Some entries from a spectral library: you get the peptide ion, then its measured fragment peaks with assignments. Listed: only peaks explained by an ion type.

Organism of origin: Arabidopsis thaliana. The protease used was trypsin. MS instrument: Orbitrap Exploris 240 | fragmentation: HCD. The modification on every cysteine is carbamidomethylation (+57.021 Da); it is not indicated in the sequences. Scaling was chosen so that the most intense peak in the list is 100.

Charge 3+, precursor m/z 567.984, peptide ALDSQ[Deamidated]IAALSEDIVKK
115.087,"2" "AA-CO internal"
129.103,"11" "y1-H2O"
130.087,"4" "y1-NH3"
143.082,"2" "AA internal"
147.113,"7" "y1"
157.134,"100" "a2"
173.129,"2" "LS-CO internal"
175.072,"3" "DS-CO internal"
183.114,"1" "LS-H2O internal"
185.056,"4" "DS-H2O internal"
185.129,"24" "b2"
189.088,"3" "SQ[Deamidated]-CO internal"
199.072,"3" "SQ[Deamidated]-H2O internal"
201.124,"5" "LS internal"
203.067,"5" "DS internal"
215.140,"4" "Q[Deamidated]I-CO internal"
217.082,"5" "SQ[Deamidated] internal"
228.172,"2" "VK internal"
229.119,"5" "LD internal"
243.135,"1" "Q[Deamidated]I internal"
256.166,"2" "IAA internal"
275.209,"7" "y2"
300.157,"5" "b3"
314.100,"20" "DSQ[Deamidated]-H2O internal"
314.172,"1" "Q[Deamidated]IA internal"
330.167,"4" "SQ[Deamidated]I internal"
332.110,"18" "DSQ[Deamidated] internal"
374.277,"4" "y3"
401.203,"2" "SQ[Deamidated]IA internal"
445.194,"9" "LDSQ[Deamidated] internal"
487.360,"3" "y4"
498.216,"3" "b5-H2O"
501.797,"3" "y9++"
516.229,"7" "b5"
537.314,"4" "y10++"
593.862,"4" "y11++"
602.395,"3" "y5"
658.386,"2" "y12++"
682.344,"2" "b7-H2O"
700.356,"4" "b7"
701.893,"4" "y13++"
731.430,"5" "y6"
750.404,"2" "y14-H2O++"
759.410,"11" "y14++"
818.467,"21" "y7"
931.551,"14" "y8"
984.570,"1" "y9-H2O"
1002.586,"20" "y9"
1073.624,"27" "y10"
1186.706,"5" "y11"
Reliability: very strong, 98%

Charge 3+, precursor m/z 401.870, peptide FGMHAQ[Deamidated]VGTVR
110.071,"20" "H immonium"
112.087,"1" "R-NH3 immonium"
120.081,"100" "F immonium"
158.093,"3" "y1-NH3"
173.093,"3" "AQ[Deamidated]-CO internal"
173.129,"4" "TV-CO internal"
175.120,"18" "y1"
183.114,"2" "TV-H2O internal"
201.088,"2" "AQ[Deamidated] internal"
201.124,"7" "TV internal"
205.098,"2" "b2"
209.103,"3" "HA internal"
257.162,"2" "y2-NH3"
269.107,"2" "MH internal"
274.189,"3" "y2"
326.128,"6" "GMH internal"
338.146,"1" "HAQ[Deamidated] internal"
375.236,"3" "y3"
397.166,"3" "GMHA internal"
414.246,"1" "y4-H2O"
425.733,"2" "y8-H2O++"
432.259,"13" "y4"
434.737,"12" "y8++"
473.200,"2" "b4"
528.769,"6" "y10++"
531.327,"6" "y5"
544.232,"1" "b5"
642.354,"1" "y6-H2O"
660.371,"8" "y6"
673.280,"4" "b6"
713.397,"2" "y7-H2O"
731.407,"13" "y7"
868.462,"2" "y8"
Reliability: very strong, 99%

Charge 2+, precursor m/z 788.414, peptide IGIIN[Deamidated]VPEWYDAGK
129.103,"4" "y1-H2O"
130.087,"2" "y1-NH3"
136.076,"4" "Y immonium"
143.118,"7" "a2"
147.113,"3" "y1"
159.092,"3" "W immonium"
171.113,"14" "b2"
186.124,"4" "y2-H2O"
187.108,"2" "y2-NH3"
199.109,"2" "PE-CO internal"
199.181,"7" "II-CO internal"
201.124,"2" "IN[Deamidated]-CO internal"
204.135,"4" "y2"
227.104,"7" "PE internal"
227.177,"3" "II internal"
229.118,"5" "IN[Deamidated] internal"
256.202,"2" "a3"
275.172,"7" "y3"
284.198,"34" "b3"
328.188,"4" "IN[Deamidated]V internal"
342.203,"5" "IIN[Deamidated] internal"
369.287,"7" "a4"
390.200,"10" "y4"
397.279,"3" "b4"
399.225,"11" "GIIN[Deamidated] internal"
413.183,"7" "PEW internal"
465.177,"2" "WYD internal"
483.221,"4" "y8++"
494.298,"5" "b5-H2O"
512.310,"7" "b5"
553.262,"13" "y5"
583.385,"2" "a6"
611.382,"2" "b6"
691.275,"11" "PEWYD internal"
739.343,"14" "y6"
762.312,"4" "PEWYDA internal"
868.389,"5" "y7"
947.422,"4" "y8-H2O"
965.439,"100" "y8"
1023.559,"1" "b9"
1064.508,"16" "y9"
1161.532,"1" "y10-H2O"
1179.539,"26" "y10"
1292.622,"15" "y11"
Reliability: very strong, 99%

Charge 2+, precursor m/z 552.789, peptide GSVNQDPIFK
117.066,"13" "a2"
120.081,"6" "F immonium"
127.051,"7" "b2-H2O"
129.102,"20" "y1-H2O"
130.087,"20" "y1-NH3"
145.061,"19" "b2"
147.113,"48" "y1"
159.113,"21" "SV-CO internal"
169.098,"6" "SV-H2O internal"
183.150,"9" "PI-CO internal"
186.125,"4" "VN-CO internal"
187.109,"7" "SV internal"
211.145,"10" "PI internal"
213.087,"2" "DP internal"
214.119,"21" "VN internal"
216.136,"3" "a3"
226.119,"49" "b3-H2O"
243.109,"15" "NQ internal"
244.094,"2" "QD internal"
244.130,"3" "b3"
276.172,"10" "y2-H2O"
294.182,"54" "y2"
326.173,"5" "DPI internal"
365.198,"2" "y6-H2O++"
407.266,"6" "y3"
431.228,"6" "y7++"
454.232,"2" "QDPI internal"
455.192,"2" "NQDP internal"
457.206,"3" "VNQD internal"
469.205,"3" "b5-NH3"
472.247,"3" "y8-NH3++"
473.241,"3" "DPIF internal"
486.230,"3" "b5"
486.309,"3" "y4-H2O"
504.319,"100" "y4"
584.231,"3" "b6-NH3"
619.348,"32" "y5"
698.316,"3" "b7"
729.390,"3" "y6-H2O"
730.380,"17" "y6-NH3"
747.406,"31" "y6"
793.392,"2" "b8-H2O"
811.400,"3" "b8"
844.424,"20" "y7-NH3"
861.450,"94" "y7"
958.459,"2" "b9"
960.512,"10" "y8"
Reliability: very strong, 99%